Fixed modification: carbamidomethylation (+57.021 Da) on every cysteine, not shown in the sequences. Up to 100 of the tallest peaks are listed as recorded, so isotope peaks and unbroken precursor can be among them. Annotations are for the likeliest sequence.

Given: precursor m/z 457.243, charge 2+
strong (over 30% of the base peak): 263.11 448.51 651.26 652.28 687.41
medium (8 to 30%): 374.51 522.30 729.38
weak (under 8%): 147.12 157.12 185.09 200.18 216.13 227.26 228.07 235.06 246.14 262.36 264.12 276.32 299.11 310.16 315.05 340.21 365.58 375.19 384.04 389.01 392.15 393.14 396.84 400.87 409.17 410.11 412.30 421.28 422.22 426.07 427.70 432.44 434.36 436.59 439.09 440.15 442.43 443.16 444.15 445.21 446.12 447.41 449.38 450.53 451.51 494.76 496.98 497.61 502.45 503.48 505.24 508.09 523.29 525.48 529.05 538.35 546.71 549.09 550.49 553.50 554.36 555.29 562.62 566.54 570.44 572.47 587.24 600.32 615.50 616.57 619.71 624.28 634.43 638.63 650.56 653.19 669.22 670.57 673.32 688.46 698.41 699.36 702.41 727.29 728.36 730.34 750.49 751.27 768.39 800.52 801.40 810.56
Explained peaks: 263.11 (y2 +PF), 392.15 (y3 +E), 409.17 (b4), 522.30 (b5 +I), 651.26 (b6 +E), 374.51 (b7^2 +P), 448.51 (precursor-H2O^2), 393.14 (y3+i), 410.11 (b4+i), 523.29 (b5+i), 652.28 (b6+i)
Leading candidate: THAVIEPF
ID confidence: firm, 98%
Not ruled out: -
PTMs: none; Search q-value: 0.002

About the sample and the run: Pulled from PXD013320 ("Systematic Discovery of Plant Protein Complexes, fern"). Source organism: Ceratopteris richardii. Experimental condition: run type: fraction series; material: frond extract; extract: native extract, size exclusion chromatography. Enzymatic digestion was performed using trypsin. The peptides were measured on Orbitrap Fusion. Low-resolution MS/MS; allow 0.5 m/z on fragment masses.